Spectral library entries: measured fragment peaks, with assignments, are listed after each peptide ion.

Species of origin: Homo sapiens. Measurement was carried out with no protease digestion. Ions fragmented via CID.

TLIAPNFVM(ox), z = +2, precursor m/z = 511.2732
151.135	7	?
166.053	16	y1
173.128	7	?
178.245	6	?
187.144	13	a2
201.123	8	y2-CH4SO
213.160	6	?
215.139	16	b2
245.132	7	?
249.126	20	?
265.121	17	y2
311.258	32	?
326.243	8	?
328.223	25	b3
329.268	13	?
332.218	16	?
362.211	18	?
371.266	6	a4
378.238	11	?
381.249	7	b4-H2O
399.260	55	b4
404.768	5	?
412.190	7	y3
437.263	26	?
443.739	17	?
445.195	8	?
445.716	9	?
446.265	10	?
452.209	7	?
466.211	9	?
475.297	8	?
479.768	13	?
481.314	5	?
493.275	19	?
493.821	8	?
529.261	13	?
592.348	5	b6-H2O
610.359	5	b6
623.285	100	y5
642.345	37	?
644.289	15	?
691.414	53	?
694.323	37	y6
695.444	27	?
743.352	5	?
755.430	45	?
757.426	26	b7
760.432	9	?
774.447	8	?
778.446	8	?
789.383	5	?
796.493	13	?
803.357	9	?
807.406	24	y7
836.496	10	?
838.483	5	b8-H2O
856.493	54	b8
873.398	5	?
873.518	6	?
886.469	49	?
889.528	5	?
890.422	22	?
891.530	9	?
903.468	7	y8-NH3
ID confidence: near certain, 99%